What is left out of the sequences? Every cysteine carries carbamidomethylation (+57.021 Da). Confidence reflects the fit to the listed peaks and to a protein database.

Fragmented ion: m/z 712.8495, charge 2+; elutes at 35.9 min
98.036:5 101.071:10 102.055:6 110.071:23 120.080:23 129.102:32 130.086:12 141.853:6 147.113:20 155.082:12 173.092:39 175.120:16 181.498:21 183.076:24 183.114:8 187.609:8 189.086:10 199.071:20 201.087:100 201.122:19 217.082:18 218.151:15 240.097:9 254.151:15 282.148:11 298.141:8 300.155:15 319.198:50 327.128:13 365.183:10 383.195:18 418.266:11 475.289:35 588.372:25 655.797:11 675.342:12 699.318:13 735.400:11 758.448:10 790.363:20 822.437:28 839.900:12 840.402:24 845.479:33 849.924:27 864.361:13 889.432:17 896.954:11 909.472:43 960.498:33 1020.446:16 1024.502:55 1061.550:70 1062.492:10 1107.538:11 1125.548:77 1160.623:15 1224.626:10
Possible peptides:
#1 EAVTDSSM(ox)LGVTAK: confident, 99%
Formula: C58H101N15O24S
Calculated mass: 1423.6865 Da
Precursor error: -1.4 ppm
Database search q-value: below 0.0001
Protein: proline--tRNA ligase (TGME49_219850, S8G8I1)
Organism: Toxoplasma gondii
Residues whose order the peaks leave open: E1-A2, S7-M8
Fragment annotation:
98.036 5 unknown
101.071 10 unknown
102.055 6 a1+
110.071 23 unknown
120.080 23 unknown
129.102 32 y1-H2O+
130.086 12 y1-NH3+
141.853 6 unknown
147.113 20 y1+
155.082 12 unknown
173.092 39 a2+
175.120 16 unknown
181.498 21 unknown
183.076 24 b2-H2O+
183.114 8 unknown
187.609 8 unknown
189.086 10 int(TD-CO)
199.071 20 int(TD-H2O)
201.087 100 b2+
201.122 19 y2-NH3+
217.082 18 int(TD)
218.151 15 y2+
240.097 9 unknown
254.151 15 unknown
282.148 11 b3-H2O+
298.141 8 unknown
300.155 15 b3+
319.198 50 y3+
327.128 13 unknown
365.183 10 unknown
383.195 18 b4-H2O+
418.266 11 y4+
475.289 35 y5+
588.372 25 y6+
655.797 11 unknown
675.342 12 unknown
699.318 13 unknown
735.400 11 unknown
758.448 10 unknown
790.363 20 unknown
822.437 28 y8+
839.900 12 unknown
840.402 24 unknown
845.479 33 y9-CH4SO+
849.924 27 unknown
864.361 13 unknown
889.432 17 unknown
896.954 11 unknown
909.472 43 y9+
960.498 33 y10-CH4SO+
1020.446 16 unknown
1024.502 55 y10+
1061.550 70 y11-CH4SO+
1062.492 10 unknown
1107.538 11 y11-H2O+
1125.548 77 y11+
1160.623 15 y12-CH4SO+
1224.626 10 y12+

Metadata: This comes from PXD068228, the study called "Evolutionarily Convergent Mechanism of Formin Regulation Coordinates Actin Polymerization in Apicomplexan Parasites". The sample material stems from Toxoplasma gondii ME49. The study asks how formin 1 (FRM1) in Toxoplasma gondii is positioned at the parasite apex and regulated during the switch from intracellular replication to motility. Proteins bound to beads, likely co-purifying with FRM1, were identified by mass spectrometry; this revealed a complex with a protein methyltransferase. Sample details: strain: ME49; extract: in-gel tryptic digest. Proteins were digested with trypsin. Spectra from Orbitrap Eclipse.